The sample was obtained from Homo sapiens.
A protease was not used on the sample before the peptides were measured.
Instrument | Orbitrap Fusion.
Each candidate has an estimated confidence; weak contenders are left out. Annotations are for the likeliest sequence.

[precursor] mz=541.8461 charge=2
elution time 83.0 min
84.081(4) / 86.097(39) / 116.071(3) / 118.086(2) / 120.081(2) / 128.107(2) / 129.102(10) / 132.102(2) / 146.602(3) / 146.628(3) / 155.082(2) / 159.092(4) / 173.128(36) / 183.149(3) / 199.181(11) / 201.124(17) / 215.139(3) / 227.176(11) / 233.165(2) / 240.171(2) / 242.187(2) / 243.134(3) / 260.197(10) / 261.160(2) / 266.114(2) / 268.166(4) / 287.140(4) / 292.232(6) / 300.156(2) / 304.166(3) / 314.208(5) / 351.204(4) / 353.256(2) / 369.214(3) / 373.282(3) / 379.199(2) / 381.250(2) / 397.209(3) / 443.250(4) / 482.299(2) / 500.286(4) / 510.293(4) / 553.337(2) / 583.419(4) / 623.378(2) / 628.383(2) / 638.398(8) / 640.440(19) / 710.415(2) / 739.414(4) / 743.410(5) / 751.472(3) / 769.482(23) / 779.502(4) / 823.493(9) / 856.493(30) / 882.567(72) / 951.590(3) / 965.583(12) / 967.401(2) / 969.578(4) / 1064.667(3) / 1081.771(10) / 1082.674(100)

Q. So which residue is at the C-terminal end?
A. Leucine or isoleucine, L/I.

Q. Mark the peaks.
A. 132.102 is y1 | 260.197 is y2 | 373.282 is y3 | 583.419 is y5 | 640.440 is y6 | 769.482 is y7 | 882.567 is y8 | 201.124 is b2 | 314.208 is b3 | 443.250 is b4 | 710.415 is b7 | 823.493 is b8 | 951.590 is b9 | 242.187 is y2-18 | 751.472 is y7-18 | 173.128 is a2 | 155.082 is GP internal | 199.181 is II-28 internal | 215.139 is IE-28 internal | 227.176 is II internal | 243.134 is IE internal | 268.166 is GPI internal | 300.156 is IEG internal | 381.250 is GPII internal | 397.209 is IEGP internal | 84.081 is imm K-17 | 86.097 is imm L/I

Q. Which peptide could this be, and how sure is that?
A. SIIEGPIIKL (almost certain)

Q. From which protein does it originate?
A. Structural maintenance of chromosomes flexible hinge domain-containing protein 1 (SMCHD1, A6NHR9), residues 1350 to 1359.

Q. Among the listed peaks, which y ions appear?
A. y1, y2, y3, y5, y6, y7 and y8.

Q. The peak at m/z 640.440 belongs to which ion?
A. The signal at m/z 640.440 corresponds to y6, namely the last 6 residues (GPIIKL), charge 1+.